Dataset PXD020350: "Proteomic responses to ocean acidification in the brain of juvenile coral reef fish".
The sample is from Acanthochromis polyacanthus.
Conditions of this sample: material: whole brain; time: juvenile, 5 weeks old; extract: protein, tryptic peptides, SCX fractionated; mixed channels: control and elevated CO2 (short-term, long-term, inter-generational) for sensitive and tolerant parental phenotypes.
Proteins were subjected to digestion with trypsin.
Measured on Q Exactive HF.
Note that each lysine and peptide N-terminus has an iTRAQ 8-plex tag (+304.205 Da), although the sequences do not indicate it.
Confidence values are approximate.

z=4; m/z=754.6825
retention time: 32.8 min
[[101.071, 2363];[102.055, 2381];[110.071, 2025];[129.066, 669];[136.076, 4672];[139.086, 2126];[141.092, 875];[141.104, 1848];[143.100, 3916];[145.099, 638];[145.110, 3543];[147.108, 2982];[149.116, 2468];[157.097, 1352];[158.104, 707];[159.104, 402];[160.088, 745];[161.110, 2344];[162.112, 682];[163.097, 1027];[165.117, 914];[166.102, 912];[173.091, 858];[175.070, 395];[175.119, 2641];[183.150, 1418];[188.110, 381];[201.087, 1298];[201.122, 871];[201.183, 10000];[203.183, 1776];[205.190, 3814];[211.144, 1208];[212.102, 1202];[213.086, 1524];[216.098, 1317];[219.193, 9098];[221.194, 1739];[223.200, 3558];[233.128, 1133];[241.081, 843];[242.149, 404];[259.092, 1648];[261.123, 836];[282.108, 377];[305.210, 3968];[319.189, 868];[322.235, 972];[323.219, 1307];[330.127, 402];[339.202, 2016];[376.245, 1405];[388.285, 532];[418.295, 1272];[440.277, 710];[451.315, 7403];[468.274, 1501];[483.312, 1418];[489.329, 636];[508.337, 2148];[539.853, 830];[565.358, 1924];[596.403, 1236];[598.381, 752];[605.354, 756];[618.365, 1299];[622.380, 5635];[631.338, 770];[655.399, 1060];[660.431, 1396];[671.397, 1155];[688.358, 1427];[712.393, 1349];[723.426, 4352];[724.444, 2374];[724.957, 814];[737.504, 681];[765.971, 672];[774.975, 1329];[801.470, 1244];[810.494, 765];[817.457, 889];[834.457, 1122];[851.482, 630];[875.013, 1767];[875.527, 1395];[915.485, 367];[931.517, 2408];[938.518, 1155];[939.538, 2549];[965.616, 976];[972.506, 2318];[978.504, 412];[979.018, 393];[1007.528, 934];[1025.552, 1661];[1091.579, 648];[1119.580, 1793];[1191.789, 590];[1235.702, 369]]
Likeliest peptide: KLDILQQTAEEISSQTGNK
ID confidence: 99%
Lower-ranked matches: none in contention
Mods: only the fixed ones; Precursor mass error: -0.2 ppm; Intensity explained: 30%; Backbone bonds with an ion: 17 of 18; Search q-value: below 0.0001
Peak annotations: 101.071 is immonium Q, 102.055 is immonium E, 305.210 is whole tag, 330.127 is int AEE, 451.315 is y1, 483.312 is b3++, 539.853 is b4++, 565.358 is y2, 596.403 is b5++, 605.354 is y3-NH3, 622.380 is y3, 660.431 is b6++, 723.426 is y4, 724.444 is b7++, 737.504 is b1, 765.971 is b8-H2O++, 774.975 is b8++, 810.494 is b9++, 834.457 is y5-NH3, 851.482 is y5, 875.013 is b10++, 938.518 is y6, 939.538 is b11++, 965.616 is b3, 1007.528 is y7-H2O, 1025.552 is y7, 1191.789 is b5